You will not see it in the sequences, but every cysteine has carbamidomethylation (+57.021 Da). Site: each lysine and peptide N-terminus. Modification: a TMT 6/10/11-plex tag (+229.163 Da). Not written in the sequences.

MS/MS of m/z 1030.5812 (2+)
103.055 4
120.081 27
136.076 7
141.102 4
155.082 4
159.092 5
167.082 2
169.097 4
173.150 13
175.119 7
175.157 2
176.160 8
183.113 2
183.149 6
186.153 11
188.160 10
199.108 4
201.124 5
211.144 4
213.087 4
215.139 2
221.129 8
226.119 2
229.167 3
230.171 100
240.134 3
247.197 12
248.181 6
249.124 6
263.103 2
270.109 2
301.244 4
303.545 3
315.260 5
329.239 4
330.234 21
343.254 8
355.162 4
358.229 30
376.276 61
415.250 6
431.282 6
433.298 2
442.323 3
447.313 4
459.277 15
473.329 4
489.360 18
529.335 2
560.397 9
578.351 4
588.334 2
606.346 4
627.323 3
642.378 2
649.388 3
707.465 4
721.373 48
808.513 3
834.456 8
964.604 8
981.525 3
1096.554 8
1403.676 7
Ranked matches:
* QTFDIFDGVTFAIK | 0.99
Theoretical neutral mass: 2059.1396 Da
Precursor error: +4.0 ppm
Matched intensity: 68%
Cleavages seen: 12 of 13
Source protein: Large ribosomal subunit protein uL6 alpha-beta domain-containing protein (EMIHUDRAFT_351730, R1DSR8)
Protein positions: 8-21
Protein's organism: Emiliania huxleyi
Observed mass: 2059.148 Da
Ions assigned: 120.081 -> immonium F, 183.113 -> int VT-H2O, 201.124 -> int VT, 221.129 -> int TF-CO, 230.171 -> intact tag, 249.124 -> int TF, 263.103 -> int FD, 330.234 -> a1, 358.229 -> b1, 376.276 -> y1, 431.282 -> a2, 459.277 -> b2, 489.360 -> y2, 560.397 -> y3, 578.351 -> a3, 588.334 -> b3-H2O, 606.346 -> b3, 707.465 -> y4, 721.373 -> b4, 808.513 -> y5, 834.456 -> b5, 964.604 -> y7, 981.525 -> b6, 1096.554 -> b7

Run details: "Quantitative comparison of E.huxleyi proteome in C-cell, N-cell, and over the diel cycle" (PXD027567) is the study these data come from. Origin (species): Emiliania huxleyi. Proteins were digested with trypsin. These are HCD spectra acquired on Q Exactive HF.